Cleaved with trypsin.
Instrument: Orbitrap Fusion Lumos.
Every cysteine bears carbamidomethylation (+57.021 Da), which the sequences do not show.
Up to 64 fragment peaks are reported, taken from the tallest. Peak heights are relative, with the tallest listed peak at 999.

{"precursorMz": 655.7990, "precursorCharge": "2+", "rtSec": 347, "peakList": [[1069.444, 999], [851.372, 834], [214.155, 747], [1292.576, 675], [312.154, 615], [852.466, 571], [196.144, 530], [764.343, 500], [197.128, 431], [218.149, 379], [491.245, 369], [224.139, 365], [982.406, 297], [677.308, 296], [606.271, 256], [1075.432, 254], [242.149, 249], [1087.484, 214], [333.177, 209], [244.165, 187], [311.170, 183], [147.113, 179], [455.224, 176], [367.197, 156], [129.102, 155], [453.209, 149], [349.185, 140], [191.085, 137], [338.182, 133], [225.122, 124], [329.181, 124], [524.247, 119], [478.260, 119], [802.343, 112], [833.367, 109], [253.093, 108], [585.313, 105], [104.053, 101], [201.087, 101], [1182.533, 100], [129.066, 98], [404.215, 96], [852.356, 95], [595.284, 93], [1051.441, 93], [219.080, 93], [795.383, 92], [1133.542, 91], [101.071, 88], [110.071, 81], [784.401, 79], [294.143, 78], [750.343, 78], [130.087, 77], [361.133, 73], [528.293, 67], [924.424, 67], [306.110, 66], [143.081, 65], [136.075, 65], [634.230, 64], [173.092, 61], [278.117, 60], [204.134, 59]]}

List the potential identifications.
QLSMSSADSADAK, probability 0.99

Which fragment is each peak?
m/z 101.07: a1
m/z 104.05: immonium M
m/z 129.10: y1-H2O
m/z 130.09: y1-NH3
m/z 147.11: y1
m/z 191.09: int SM-CO
m/z 214.16: a2
m/z 218.15: y2
m/z 219.08: int SM
m/z 224.14: b2-H2O
m/z 225.12: b2-NH3
m/z 242.15: b2
m/z 306.11: int SMS
m/z 311.17: b3-H2O
m/z 312.15: b3-NH3
m/z 329.18: b3
m/z 333.18: y3
m/z 361.13: int SSAD
m/z 404.22: y4
m/z 491.25: y5
m/z 606.27: y6
m/z 677.31: y7
m/z 764.34: y8
m/z 802.34: b8-H2O
m/z 833.37: y9-H2O
m/z 851.37: y9
m/z 982.41: y10
m/z 1051.44: y11-H2O
m/z 1069.44: y11
m/z 1075.43: b11-H2O
m/z 1182.53: y12

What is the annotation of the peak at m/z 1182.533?
The peak at m/z 1182.533 is y12: the last 12 residues (LSMSSADSADAK), charge 1+.

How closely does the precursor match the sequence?
A theoretical m/z of 655.7983 puts the error at +1.1 ppm.

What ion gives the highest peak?
m/z 1069.444 is labelled y11, which refers to the last 11 residues (SMSSADSADAK), charge 1+.